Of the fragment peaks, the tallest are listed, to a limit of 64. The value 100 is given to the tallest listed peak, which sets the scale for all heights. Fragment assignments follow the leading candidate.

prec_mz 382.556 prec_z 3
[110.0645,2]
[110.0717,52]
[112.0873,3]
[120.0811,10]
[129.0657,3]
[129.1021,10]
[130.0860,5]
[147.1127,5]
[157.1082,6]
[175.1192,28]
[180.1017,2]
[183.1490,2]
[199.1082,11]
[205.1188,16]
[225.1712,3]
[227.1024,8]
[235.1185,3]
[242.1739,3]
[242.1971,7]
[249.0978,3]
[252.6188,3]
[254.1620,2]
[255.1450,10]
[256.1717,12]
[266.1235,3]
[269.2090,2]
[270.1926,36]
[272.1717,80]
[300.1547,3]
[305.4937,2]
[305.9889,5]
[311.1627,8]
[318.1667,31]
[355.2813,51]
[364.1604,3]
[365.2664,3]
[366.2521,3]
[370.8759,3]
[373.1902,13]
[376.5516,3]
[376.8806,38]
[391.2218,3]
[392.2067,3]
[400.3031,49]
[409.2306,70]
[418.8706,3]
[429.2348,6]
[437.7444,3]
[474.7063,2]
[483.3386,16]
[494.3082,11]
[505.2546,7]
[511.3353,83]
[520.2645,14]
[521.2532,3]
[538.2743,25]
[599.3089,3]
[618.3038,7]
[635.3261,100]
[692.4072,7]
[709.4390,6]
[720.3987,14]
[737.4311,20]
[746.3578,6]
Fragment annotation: y(5) 635.33, b(4) 511.34, y(2) 272.17, y(3) 409.23, imm H 110.07, a(3) 355.28, parent-NH3+++ 376.88, b(2) 270.19, y(5)++ 318.17, y(1) 175.12, y(4) 538.27, b(6) 737.43, a(4) 483.34, y(3)++ 205.12, y(4)-H2O 520.26, b(6)-NH3 720.40, y(6)-H2O++ 373.19, b(4)++ 256.17, internal PE-CO 199.11, b(4)-NH3 494.31, y(2)-NH3 255.15, internal PE 227.10, a(2) 242.20, y(5)-NH3 618.30, a(6) 709.44, y(1)-H2O 157.11, b(7)-NH3++ 429.23, y(6)-NH3 746.36, internal PEH 364.16, y(3)-H2O 391.22, b(3)-H2O 365.27, b(7)++ 437.74, internal HP 235.12, b(3)-NH3 366.25, imm R-NH3 112.09, y(3)-NH3 392.21, parent-H2O+++ 376.55, y(2)-H2O 254.16
Peptide call: RLLQPEHPR
Confidence: 0.99
Modified residues: none; Chemical formula: C50H84N18O13; Monoisotopic mass: 1144.6465 Da; Backbone bonds with an ion: 6 of 8; Observed mass: 1144.646 Da

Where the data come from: The sample comes from Homo sapiens. Digestion enzyme: trypsin. Tandem mass spectra were obtained by HCD.